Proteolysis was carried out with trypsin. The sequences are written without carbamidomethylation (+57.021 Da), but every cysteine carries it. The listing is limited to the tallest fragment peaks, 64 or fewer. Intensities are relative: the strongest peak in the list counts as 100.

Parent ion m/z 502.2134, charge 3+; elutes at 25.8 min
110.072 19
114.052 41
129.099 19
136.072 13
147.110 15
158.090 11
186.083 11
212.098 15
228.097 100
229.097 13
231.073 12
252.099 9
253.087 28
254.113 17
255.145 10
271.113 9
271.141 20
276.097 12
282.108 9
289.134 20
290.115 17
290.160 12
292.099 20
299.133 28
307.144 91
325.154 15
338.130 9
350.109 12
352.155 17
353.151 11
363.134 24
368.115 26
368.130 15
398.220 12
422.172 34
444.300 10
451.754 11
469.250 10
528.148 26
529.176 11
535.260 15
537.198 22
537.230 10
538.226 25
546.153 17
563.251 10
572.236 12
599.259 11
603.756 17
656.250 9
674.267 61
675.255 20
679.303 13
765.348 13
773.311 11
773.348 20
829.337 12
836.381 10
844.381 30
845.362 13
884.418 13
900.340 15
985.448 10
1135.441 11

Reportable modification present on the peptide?
Yes, the peptide carries acetylation on the N-terminus and oxidation on M7.

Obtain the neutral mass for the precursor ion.
With 1.00728 as the proton mass, (m/z − 1.00728) × 3 = 1503.618 Da.

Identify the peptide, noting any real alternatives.
1. (+42.01)-ANAASGM(+15.99)AVHDDCK: firm

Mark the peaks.
Imm-H = 110.072; y(1) = 147.110; b(2) = 228.097; a(3) = 271.141; b(3)-17 = 282.108; y(2)-18 = 289.134; y(2)-17 = 290.115; int SGM(+15.99) = 292.099; b(3) = 299.133; y(2) = 307.144; b(4)-18 = 352.155; b(4)-17 = 353.151; int ASGM(+15.99) = 363.134; y(3) = 422.172; int HDDC = 528.148; y(4) = 537.198; y(11)^2 = 603.756; y(5)-18 = 656.250; y(5) = 674.267; y(6) = 773.311; y(10) = 1135.441

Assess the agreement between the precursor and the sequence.
Using the theoretical m/z of 502.2100, one obtains an error of +6.7 ppm.

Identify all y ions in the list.
y1, y2, y3, y4, y5, y6, y10 and y11.

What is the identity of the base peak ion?
The peak at m/z 228.097 is assigned to b(2), which represents the first 2 residues (AN), charge 1+.

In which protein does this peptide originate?
Actin-depolymerizing factor 1 (ADF1, Q39250), residues 2 to 15; number of other genes with the same peptide: 9.